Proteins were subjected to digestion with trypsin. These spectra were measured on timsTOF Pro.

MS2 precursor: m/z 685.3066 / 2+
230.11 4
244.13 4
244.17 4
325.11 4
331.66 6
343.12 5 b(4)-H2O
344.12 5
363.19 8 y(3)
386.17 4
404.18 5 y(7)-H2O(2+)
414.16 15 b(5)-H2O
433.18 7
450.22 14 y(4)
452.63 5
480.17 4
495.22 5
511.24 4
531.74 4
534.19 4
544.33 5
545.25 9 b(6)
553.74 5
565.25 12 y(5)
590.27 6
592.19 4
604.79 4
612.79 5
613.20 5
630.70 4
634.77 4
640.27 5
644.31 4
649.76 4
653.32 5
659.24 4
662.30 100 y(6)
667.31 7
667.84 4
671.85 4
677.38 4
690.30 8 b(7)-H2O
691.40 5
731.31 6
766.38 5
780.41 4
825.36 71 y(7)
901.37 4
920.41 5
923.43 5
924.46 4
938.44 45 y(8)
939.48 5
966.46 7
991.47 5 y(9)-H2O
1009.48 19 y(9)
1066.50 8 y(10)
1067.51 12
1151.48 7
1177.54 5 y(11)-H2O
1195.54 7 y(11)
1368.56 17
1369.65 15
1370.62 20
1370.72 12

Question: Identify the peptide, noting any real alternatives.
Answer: SSEGALYPDSSEK
Conf.: 99%
Runners-up: none

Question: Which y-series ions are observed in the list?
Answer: y3, y4, y5, y6, y7, y8, y9, y10 and y11.